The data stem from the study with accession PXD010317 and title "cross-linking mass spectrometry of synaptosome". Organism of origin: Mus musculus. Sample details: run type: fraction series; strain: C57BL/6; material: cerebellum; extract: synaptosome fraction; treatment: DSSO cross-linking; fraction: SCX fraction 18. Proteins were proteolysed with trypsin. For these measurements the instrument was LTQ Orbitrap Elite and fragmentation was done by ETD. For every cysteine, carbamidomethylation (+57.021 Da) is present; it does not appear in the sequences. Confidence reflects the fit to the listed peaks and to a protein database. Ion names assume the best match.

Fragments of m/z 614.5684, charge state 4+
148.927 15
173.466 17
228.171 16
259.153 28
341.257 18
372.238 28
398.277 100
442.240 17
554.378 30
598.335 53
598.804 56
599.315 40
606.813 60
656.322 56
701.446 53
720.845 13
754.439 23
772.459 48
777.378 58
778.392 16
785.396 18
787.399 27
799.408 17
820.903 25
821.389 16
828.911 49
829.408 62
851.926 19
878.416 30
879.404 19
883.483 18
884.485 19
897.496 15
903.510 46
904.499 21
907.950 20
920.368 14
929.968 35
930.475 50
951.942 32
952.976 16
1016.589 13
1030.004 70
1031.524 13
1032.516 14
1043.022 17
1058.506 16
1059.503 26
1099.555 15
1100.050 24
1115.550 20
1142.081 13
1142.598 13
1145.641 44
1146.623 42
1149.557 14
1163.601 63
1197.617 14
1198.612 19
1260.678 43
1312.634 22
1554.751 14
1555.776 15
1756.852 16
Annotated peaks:
228.171 c2
259.153 z2
341.257 c3
372.238 z3
398.277 c4
442.240 z7²⁺
554.378 c5
598.335 z5
598.804 z10²⁺
656.322 z11²⁺
701.446 c6
720.845 z12²⁺
754.439 z6
777.378 z13²⁺
787.399 c14²⁺
820.903 z14²⁺
851.926 c15²⁺
878.416 z15²⁺
883.483 z7
884.485 z7+H
903.510 c8
929.968 c16²⁺
930.475 c16²⁺ M+1
951.942 z16²⁺
1016.589 c9
1030.004 z17²⁺
1043.022 c18²⁺
1058.506 z18²⁺
1099.555 c19²⁺
1100.050 c19²⁺ M+1
1145.641 c10
1163.601 c20²⁺
1197.617 z10+H
1198.612 z10+H M+1
1260.678 c11
1312.634 z11+H
Candidate peptides: {"LPLGRFDSLEDSPEEREPLQK": "confident, 99%"}
PTMs: none; Chemical formula: C107H171N29O37; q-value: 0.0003; From protein: Succinate dehydrogenase assembly factor 4, mitochondrial (Sdhaf4, Q8BTE0); Location: 49-69; Organism: Mus musculus; Neutral mass: 2454.244 Da; Stretches of unproven order: L1-P2, S12-E14, E17-P18